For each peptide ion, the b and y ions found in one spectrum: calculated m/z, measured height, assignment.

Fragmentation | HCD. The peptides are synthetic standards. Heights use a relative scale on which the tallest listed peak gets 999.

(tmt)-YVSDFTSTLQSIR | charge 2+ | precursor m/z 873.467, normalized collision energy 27
175.119 ; intensité 330 <y1>
288.203 ; intensité 50 <y2>
375.235 ; intensité 70 <y3>
393.234 ; intensité 599 <b1>
492.302 ; intensité 509 <b2>
503.294 ; intensité 40 <y4>
579.334 ; intensité 150 <b3>
694.361 ; intensité 999 <b4>
717.425 ; intensité 60 <y6>
804.457 ; intensité 90 <y7>
841.429 ; intensité 210 <b5>
905.505 ; intensité 140 <y8>
942.477 ; intensité 120 <b6>
1029.509 ; intensité 60 <b7>
1052.573 ; intensité 829 <y9>
1130.557 ; intensité 80 <b8>
1167.600 ; intensité 130 <y10>
1243.641 ; intensité 100 <b9>
1254.632 ; intensité 410 <y11>
1353.701 ; intensité 390 <y12>
1371.699 ; intensité 100 <b10>
1458.731 ; intensité 50 <b11>
1571.815 ; intensité 70 <b12>

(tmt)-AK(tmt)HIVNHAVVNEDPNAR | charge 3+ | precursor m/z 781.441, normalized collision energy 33
175.119 ; intensité 320 <y1>
246.156 ; intensité 30 <y2>
301.207 ; intensité 20 <b1>
329.736 ; intensité 40 <b2²⁺>
398.266 ; intensité 250 <b3²⁺>
454.808 ; intensité 170 <b4²⁺>
457.252 ; intensité 999 <y4>
504.342 ; intensité 130 <b5²⁺>
561.363 ; intensité 270 <b6²⁺>
572.279 ; intensité 70 <y5>
629.893 ; intensité 280 <b7²⁺>
658.465 ; intensité 60 <b2>
665.411 ; intensité 190 <b8²⁺>
701.321 ; intensité 30 <y6>
714.946 ; intensité 90 <b9²⁺>
764.480 ; intensité 30 <b10²⁺>
795.524 ; intensité 100 <b3>
815.364 ; intensité 60 <y7>
821.501 ; intensité 20 <b11²⁺>
908.608 ; intensité 60 <b4>
914.433 ; intensité 110 <y8>
943.536 ; intensité 60 <b13²⁺>
1007.677 ; intensité 50 <b5>
1013.501 ; intensité 150 <y9>
1084.538 ; intensité 120 <y10>
1121.719 ; intensité 70 <b6>
1221.597 ; intensité 40 <y11>
1335.640 ; intensité 40 <y12>
1434.708 ; intensité 30 <y13>

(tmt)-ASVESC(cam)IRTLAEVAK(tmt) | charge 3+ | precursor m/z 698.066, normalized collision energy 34
301.207 ; intensité 400 <b1>
376.276 ; intensité 999 <y1>
388.239 ; intensité 150 <b2>
447.313 ; intensité 589 <y2>
487.308 ; intensité 200 <b3>
546.381 ; intensité 500 <y3>
566.803 ; intensité 480 <b8²⁺>
615.393 ; intensité 80 <y9²⁺>
616.350 ; intensité 519 <b4>
617.327 ; intensité 260 <b9²⁺>
673.869 ; intensité 160 <b10²⁺>
675.424 ; intensité 410 <y4>
695.408 ; intensité 200 <y10²⁺>
703.382 ; intensité 160 <b5>
709.387 ; intensité 160 <b11²⁺>
738.924 ; intensité 909 <y11²⁺>
746.461 ; intensité 549 <y5>
773.908 ; intensité 519 <b12²⁺>
803.445 ; intensité 340 <y12²⁺>
823.443 ; intensité 250 <b13²⁺>
852.979 ; intensité 150 <y13²⁺>
858.961 ; intensité 260 <b14²⁺>
863.413 ; intensité 160 <b6>
896.495 ; intensité 889 <y14²⁺>
976.497 ; intensité 150 <b7>

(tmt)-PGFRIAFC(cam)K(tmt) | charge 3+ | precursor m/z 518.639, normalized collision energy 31
268.657 ; intensité 110 <y2²⁺>
342.191 ; intensité 190 <y3²⁺>
344.211 ; intensité 619 <b4²⁺>
376.276 ; intensité 579 <y1>
384.244 ; intensité 160 <b2>
436.271 ; intensité 180 <b6²⁺>
509.805 ; intensité 170 <b7²⁺>
512.302 ; intensité 70 <y6²⁺>
531.313 ; intensité 250 <b3>
536.306 ; intensité 999 <y2>
589.821 ; intensité 160 <b8²⁺>
614.347 ; intensité 250 <y8²⁺>
683.375 ; intensité 789 <y3>
754.412 ; intensité 529 <y4>
867.496 ; intensité 260 <y5>

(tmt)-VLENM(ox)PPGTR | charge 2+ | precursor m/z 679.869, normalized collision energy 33
175.119 ; intensité 450 <y1>
276.167 ; intensité 30 <y2>
329.239 ; intensité 999 <b1>
333.188 ; intensité 20 <y3>
394.690 ; intensité 20 <y7²⁺>
430.241 ; intensité 80 <y4>
442.323 ; intensité 320 <b2>
527.294 ; intensité 579 <y5>
571.365 ; intensité 450 <b3>
674.329 ; intensité 40 <y6>
685.408 ; intensité 539 <b4>
788.372 ; intensité 140 <y7>
832.444 ; intensité 380 <b5>
917.415 ; intensité 110 <y8>
1030.499 ; intensité 240 <y9>
1184.618 ; intensité 40 <b9>

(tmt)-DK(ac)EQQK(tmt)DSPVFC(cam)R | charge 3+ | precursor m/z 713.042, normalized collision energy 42
175.119 ; intensité 529 <y1>
258.155 ; intensité 10 <b2²⁺>
322.676 ; intensité 40 <b3²⁺>
335.150 ; intensité 140 <y2>
345.197 ; intensité 440 <b1>
386.706 ; intensité 30 <b4²⁺>
482.218 ; intensité 150 <y3>
515.303 ; intensité 330 <b2>
581.286 ; intensité 40 <y4>
619.332 ; intensité 40 <y8²⁺>
629.364 ; intensité 100 <b6²⁺>
644.345 ; intensité 400 <b3>
678.339 ; intensité 260 <y5>
683.361 ; intensité 30 <y9²⁺>
686.877 ; intensité 500 <b7²⁺>
730.393 ; intensité 250 <b8²⁺>
765.371 ; intensité 999 <y6>
772.404 ; intensité 180 <b4>
778.920 ; intensité 50 <b9²⁺>
811.912 ; intensité 30 <y11²⁺>
828.454 ; intensité 70 <b10²⁺>
880.398 ; intensité 110 <y7>
896.964 ; intensité 70 <y12²⁺>
900.462 ; intensité 130 <b5>
901.988 ; intensité 10 <b11²⁺>
982.003 ; intensité 80 <b12²⁺>
1237.656 ; intensité 20 <y8>
1365.715 ; intensité 10 <y9>

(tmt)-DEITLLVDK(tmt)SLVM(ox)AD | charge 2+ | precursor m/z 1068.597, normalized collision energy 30
345.197 ; intensité 184 <b1>
352.117 ; intensité 82 <y3>
474.240 ; intensité 245 <b2>
587.324 ; intensité 255 <b3>
688.371 ; intensité 194 <b4>
743.450 ; intensité 153 <b9²⁺>
786.966 ; intensité 204 <b10²⁺>
801.456 ; intensité 235 <b5>
843.508 ; intensité 601 <b11²⁺>
893.042 ; intensité 999 <b12²⁺>
914.540 ; intensité 255 <b6>
966.560 ; intensité 367 <b13²⁺>
1002.079 ; intensité 245 <b14²⁺>
1008.560 ; intensité 204 <y7>
1013.608 ; intensité 204 <b7>
1123.587 ; intensité 133 <y8>
1128.635 ; intensité 306 <b8>
1222.655 ; intensité 82 <y9>
1335.739 ; intensité 71 <y10>
1485.893 ; intensité 61 <b9>
1549.871 ; intensité 51 <y12>